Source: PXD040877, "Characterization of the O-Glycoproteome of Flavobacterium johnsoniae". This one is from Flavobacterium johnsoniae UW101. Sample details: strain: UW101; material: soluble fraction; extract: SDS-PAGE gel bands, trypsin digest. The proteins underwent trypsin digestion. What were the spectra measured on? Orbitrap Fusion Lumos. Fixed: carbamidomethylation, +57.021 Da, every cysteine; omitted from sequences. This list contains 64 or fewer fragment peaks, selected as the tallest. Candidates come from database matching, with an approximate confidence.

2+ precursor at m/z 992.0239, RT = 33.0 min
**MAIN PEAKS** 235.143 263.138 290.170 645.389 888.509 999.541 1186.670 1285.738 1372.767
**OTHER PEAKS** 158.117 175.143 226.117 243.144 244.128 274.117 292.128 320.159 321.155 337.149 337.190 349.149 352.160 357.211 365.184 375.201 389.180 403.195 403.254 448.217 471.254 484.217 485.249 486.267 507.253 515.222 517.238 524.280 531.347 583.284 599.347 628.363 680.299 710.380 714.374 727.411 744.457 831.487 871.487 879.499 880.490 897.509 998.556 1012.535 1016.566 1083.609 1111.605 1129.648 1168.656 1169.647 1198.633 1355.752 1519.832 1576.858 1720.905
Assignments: no assignments
First choice: unassigned